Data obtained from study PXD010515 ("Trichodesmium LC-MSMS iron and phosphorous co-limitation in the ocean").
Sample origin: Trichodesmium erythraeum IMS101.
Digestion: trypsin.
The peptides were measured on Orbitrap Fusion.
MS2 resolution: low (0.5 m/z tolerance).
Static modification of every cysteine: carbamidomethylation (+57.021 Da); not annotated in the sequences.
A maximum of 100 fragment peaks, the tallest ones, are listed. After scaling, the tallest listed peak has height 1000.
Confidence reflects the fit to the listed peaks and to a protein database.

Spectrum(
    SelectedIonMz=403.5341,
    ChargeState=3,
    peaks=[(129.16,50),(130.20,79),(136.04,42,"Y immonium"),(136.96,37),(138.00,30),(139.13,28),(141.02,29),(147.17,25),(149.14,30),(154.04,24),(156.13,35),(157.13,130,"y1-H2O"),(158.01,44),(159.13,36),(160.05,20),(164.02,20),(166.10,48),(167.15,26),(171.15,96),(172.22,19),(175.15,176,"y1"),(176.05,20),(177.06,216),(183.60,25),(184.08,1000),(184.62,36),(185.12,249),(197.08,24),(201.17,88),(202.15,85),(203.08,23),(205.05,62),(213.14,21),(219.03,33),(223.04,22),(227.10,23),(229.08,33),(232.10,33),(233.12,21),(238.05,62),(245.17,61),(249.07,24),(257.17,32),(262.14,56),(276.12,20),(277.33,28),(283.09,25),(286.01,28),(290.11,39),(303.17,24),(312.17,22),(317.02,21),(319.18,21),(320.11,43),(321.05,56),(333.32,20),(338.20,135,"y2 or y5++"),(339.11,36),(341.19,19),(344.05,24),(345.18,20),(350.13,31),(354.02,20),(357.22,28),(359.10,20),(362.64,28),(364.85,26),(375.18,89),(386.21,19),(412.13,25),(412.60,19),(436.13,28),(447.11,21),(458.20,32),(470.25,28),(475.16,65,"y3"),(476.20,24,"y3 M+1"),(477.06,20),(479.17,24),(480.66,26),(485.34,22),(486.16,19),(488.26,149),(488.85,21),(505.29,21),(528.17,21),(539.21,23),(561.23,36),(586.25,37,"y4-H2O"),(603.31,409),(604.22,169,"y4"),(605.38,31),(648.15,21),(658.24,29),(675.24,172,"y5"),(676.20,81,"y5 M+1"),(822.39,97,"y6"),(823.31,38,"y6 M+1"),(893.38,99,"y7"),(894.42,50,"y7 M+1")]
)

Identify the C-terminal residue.
It is arginine (R).

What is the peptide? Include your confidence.
1) MALAFAEHYR | high

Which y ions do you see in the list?
y1, y3, y4, y5, y6 and y7.

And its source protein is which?
DUF1156 domain-containing protein (Tery_3117, Q10ZS4), residues 598 to 607.